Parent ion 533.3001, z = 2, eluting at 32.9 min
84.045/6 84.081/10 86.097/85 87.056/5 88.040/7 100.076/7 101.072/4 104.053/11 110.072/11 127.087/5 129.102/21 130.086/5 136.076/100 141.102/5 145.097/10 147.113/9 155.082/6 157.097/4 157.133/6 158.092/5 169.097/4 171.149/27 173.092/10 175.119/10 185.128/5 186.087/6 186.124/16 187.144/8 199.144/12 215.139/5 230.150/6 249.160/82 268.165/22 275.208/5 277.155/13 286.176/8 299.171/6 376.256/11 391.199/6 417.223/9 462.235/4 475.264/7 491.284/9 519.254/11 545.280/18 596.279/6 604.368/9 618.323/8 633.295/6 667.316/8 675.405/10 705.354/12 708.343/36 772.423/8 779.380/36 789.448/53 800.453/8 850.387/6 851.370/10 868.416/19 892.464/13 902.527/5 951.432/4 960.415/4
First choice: YINAIDTKK, probability 0.99
Molecular formula: C48H80N12O15; Calculated monoisotopic mass: 1064.5866 Da; Cleavages seen: 8 of 8; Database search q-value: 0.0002; Taxon: Segatella baroniae; Order not shown by the fragments: none
Peak annotations: 147.113: y1, 275.208: y2, 376.256: y3, 491.284: y4, 604.368: y5, 675.405: y6, 789.448: y7, 902.527: y8, 277.155: b2, 391.199: b3, 462.235: b4, 129.102: y1-H2O, 130.086: y1-NH3, 772.423: y7-NH3, 249.160: a2, 157.133: internal AI-CO, 158.092: internal NA-CO, 185.128: internal AI, 186.087: internal NA, 230.150: internal TK, 299.171: internal INA, 84.081: K-NH3 immonium, 86.097: L/I immonium, 87.056: N immonium, 88.040: D immonium, 136.076: Y immonium
Probable second peptide in the scan: ATLAYQQNR [z=2] - 173.092: b2, 175.119: y1, 286.176: b3, 417.223: y3, 545.280: y4, 708.343: y5, 779.380: y6, 892.464: y7

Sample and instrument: The sample under study is from Segatella baroniae B14. Experimental condition: strain: B14; material: cells; medium: M2-B. The protein sample was treated with trypsin for digestion. Instrument: Q Exactive HF; fragmentation: HCD.